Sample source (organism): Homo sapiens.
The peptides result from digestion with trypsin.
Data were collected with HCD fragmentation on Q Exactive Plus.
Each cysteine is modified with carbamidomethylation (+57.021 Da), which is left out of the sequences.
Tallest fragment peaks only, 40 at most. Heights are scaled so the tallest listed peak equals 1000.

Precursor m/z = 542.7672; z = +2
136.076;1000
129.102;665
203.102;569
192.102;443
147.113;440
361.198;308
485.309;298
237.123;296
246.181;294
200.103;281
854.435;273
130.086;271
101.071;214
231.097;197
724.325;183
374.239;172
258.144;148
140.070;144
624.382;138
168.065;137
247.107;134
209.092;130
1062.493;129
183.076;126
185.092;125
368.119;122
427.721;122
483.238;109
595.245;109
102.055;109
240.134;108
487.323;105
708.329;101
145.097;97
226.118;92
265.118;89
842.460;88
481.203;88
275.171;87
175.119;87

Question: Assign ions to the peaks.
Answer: {"102.055": "E immonium", "129.102": "y(1)-H2O", "130.086": "y(1)-NH3", "147.113": "y(1)", "203.102": "a(2)", "231.097": "b(2)", "361.198": "y(6)-H2O(2+)", "368.119": "internal N[Deamidated]DH", "374.239": "y(3)", "427.721": "y(7)(2+)", "481.203": "internal N[Deamidated]DHI", "483.238": "y(8)-H2O(2+)", "487.323": "y(4)", "624.382": "y(5)", "854.435": "y(7)"}

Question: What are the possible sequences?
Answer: TEN[Deamidated]DHINLK
Certainty: probable

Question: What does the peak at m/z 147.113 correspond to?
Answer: m/z 147.113 is labelled y(1), which refers to the last residue (K), charge 1+.

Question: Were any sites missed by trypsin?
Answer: Count: 0.

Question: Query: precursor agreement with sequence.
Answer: The calculated m/z is 542.7671, so the error is +0.2 ppm.